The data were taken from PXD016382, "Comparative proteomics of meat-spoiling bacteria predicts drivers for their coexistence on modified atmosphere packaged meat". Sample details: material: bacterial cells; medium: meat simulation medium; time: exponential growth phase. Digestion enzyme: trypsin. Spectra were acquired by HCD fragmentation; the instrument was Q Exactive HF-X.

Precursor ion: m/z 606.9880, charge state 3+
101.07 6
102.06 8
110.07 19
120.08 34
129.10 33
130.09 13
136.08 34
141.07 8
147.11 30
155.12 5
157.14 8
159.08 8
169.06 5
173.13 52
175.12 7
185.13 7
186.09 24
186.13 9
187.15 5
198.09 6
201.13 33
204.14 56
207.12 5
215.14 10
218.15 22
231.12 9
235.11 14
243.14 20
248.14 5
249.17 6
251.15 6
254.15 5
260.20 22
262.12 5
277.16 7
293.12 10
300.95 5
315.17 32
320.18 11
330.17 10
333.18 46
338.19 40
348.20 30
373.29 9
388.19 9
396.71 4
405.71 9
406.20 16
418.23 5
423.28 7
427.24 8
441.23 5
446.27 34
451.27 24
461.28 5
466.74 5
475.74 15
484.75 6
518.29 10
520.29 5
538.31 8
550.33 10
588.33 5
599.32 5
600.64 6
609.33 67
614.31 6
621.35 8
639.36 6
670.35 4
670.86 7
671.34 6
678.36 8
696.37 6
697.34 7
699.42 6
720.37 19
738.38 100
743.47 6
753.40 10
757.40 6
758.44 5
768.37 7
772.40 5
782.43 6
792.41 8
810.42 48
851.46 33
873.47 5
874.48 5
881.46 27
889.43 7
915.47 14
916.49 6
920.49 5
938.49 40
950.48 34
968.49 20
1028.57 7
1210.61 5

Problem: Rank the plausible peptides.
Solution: LSHISTGGGASLEYLEGK
Estimated confidence: very high, 99%

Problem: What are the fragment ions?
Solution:
102.06 imm E
110.07 imm H
129.10 y1-H2O
130.09 y1-NH3
136.08 imm Y
141.07 int(TG-H2O)
147.11 y1
159.08 int(TG)
173.13 a2
186.09 int(GGA)
186.13 y2-H2O
201.13 b2
204.14 y2
215.14 int(LE-CO)
243.14 int(LE)
249.17 int(YL-CO)
251.15 int(HI)
277.16 int(YL)
293.12 int(EY)
315.17 y3-H2O
330.17 int(SLE)
333.18 y3
338.19 b3
388.19 int(LEY-H2O)
396.71 b9-H2O++
405.71 b9++
406.20 int(LEY)
423.28 a4
441.23 b10++
446.27 y4
451.27 b4
475.74 b11-H2O++
484.75 b11++
520.29 b5-H2O
538.31 b5
609.33 y5
621.35 b6-H2O
639.36 b6
678.36 b7-H2O
696.37 b7
720.37 y6-H2O
738.38 y6
753.40 b8
782.43 a9
792.41 b9-H2O
810.42 b9
851.46 y7
881.46 b10
920.49 y8-H2O
938.49 y8
950.48 b11-H2O
968.49 b11